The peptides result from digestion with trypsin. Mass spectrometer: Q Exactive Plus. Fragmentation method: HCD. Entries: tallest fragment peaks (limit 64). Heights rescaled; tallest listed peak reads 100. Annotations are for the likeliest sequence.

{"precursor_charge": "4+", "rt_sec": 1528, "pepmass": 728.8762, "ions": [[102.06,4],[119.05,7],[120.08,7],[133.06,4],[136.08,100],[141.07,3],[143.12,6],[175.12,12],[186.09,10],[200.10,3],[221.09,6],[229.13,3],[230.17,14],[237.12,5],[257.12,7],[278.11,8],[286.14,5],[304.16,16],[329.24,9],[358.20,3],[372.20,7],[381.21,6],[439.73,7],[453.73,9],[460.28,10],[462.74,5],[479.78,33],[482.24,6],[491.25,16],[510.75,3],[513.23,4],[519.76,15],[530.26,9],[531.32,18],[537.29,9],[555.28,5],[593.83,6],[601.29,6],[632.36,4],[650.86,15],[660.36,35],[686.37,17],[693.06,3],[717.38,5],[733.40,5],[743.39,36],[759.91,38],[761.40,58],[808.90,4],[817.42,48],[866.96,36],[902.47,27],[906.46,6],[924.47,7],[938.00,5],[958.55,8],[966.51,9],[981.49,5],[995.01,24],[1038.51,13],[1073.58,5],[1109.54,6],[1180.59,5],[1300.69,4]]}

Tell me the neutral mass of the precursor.
2911.476 Da, found by subtracting 1.00728 from the m/z and multiplying the difference by 4.

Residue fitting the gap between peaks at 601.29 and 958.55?
The step is 357.26; lysine (K) with a TMT 6/10/11-plex tag has residue mass 357.26 and matches it.

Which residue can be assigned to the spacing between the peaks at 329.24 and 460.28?
The two peaks differ by 131.04; this matches methionine (M), residue mass 131.04.

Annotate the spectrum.
m/z 175.12: y_1+
m/z 304.16: y_2+
m/z 530.26: y_4+
m/z 601.29: y_5+
m/z 958.55: y_6+
m/z 479.78: y_6++
m/z 1073.58: y_7+
m/z 537.29: y_7++
m/z 593.83: y_8++
m/z 1300.69: y_9+
m/z 650.86: y_9++
m/z 686.37: y_10++
m/z 759.91: y_11++
m/z 817.42: y_12++
m/z 866.96: y_13++
m/z 902.47: y_14++
m/z 938.00: y_15++
m/z 966.51: y_16++
m/z 995.01: y_17++
m/z 329.24: b_1+
m/z 460.28: b_2+
m/z 531.32: b_3+
m/z 660.36: b_4+
m/z 761.40: b_5+
m/z 924.47: b_6+
m/z 981.49: b_7+
m/z 1038.51: b_8+
m/z 1109.54: b_9+
m/z 1180.59: b_10+
m/z 513.23: y_4-NH3+
m/z 808.90: y_12-NH3++
m/z 743.39: b_5-H2O+
m/z 906.46: b_6-H2O+
m/z 632.36: a_4+
m/z 186.09: int. AN
m/z 200.10: int. GAA
m/z 221.09: int. YG
m/z 257.12: int. GGAA
m/z 278.11: int. YGG
m/z 286.14: int. AVD
m/z 102.06: immonium E
m/z 120.08: immonium F
m/z 136.08: immonium Y
m/z 230.17: tag ion

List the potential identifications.
(tmt)-VMAETYGGAAVDFANIDK(tmt)APEER (0.99)

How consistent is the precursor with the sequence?
The mass error is -1.2 ppm, as the calculated m/z is 728.8771.

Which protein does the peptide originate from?
Elongation factor Tu (tuf, A0A222ET68), residues 35 to 57.

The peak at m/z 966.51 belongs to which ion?
m/z 966.51 is identified as y_16++, representing the last 16 residues (GAAVDFANIDKAPEER), charge 2+.

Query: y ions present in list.
y1, y2, y4, y5, y6, y7, y8, y9, y10, y11, y12, y13, y14, y15, y16 and y17.